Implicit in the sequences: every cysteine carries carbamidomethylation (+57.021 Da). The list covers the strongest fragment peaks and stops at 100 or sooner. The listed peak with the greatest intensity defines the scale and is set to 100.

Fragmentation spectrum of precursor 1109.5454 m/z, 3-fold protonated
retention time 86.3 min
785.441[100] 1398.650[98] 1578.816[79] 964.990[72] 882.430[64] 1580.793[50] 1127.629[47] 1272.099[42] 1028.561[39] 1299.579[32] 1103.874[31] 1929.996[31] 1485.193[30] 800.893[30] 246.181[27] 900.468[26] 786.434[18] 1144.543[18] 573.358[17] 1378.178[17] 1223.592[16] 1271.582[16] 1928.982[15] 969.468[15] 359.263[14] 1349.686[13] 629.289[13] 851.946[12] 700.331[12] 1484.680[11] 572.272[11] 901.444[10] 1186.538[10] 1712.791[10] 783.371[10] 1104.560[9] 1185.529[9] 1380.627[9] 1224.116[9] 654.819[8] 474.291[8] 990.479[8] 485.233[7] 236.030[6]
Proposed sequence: KADQEGPGVSSENVPESSSSNIVKDPDVDIVK
Confidence in the match: 0.99
Mods: none
Elemental formula: C139H228N38O56
Calculated mass: 3325.6161 Da
Share of listed intensity explained: 71%
Bonds covered: 17 of 31
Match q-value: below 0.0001
Measured neutral mass: 3325.614 Da
Order not shown by the fragments: K1-E5, P7-G8, S11-E12, P15-E16, S17-I22, P26-D27, V31-K32
Annotated peaks: 246.181 = y2 +VK, 359.263 = y3 +I, 474.291 = y4 +D, 573.358 = y5 +V, 785.441 = y7 +PD, 900.468 = y8 +D, 1028.561 = y9 +K, 1127.629 = y10 +V, 851.946 = y16^2, 1928.982 = y18 +PE, 964.990 = y18^2, 1349.686 = y26^2, 1378.178 = y27^2 +G, 572.272 = b5, 629.289 = b6 +G, 783.371 = b8 +PG, 882.430 = b9 +V, 969.468 = b10 +S, 485.233 = b10^2, 1185.529 = b12 +SE, 1299.579 = b13 +N, 1398.650 = b14 +V, 1271.582 = b25^2, 1484.680 = b29^2, 1380.627 = b14-H2O, 1103.874 = precursor-NH3^3, 1186.538 = b12+i, 1485.193 = b29^2+i, 1929.996 = y18+i

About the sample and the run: Taxonomy: Mus musculus. The study asks how Anks3 mediates cilia-dependent polycystin signaling in the kidney. Anks3 was immunoprecipitated from primary kidney cell cultures of an inducible Pkd1 conditional mouse line, with (Pkd1 knockout) or without (wild type) in vitro doxycycline induction, three mice each. The Anks3 interactors and phosphorylation changes were compared by label-free proteomics. The peptides result from digestion with trypsin. Spectra were acquired on Q Exactive Plus.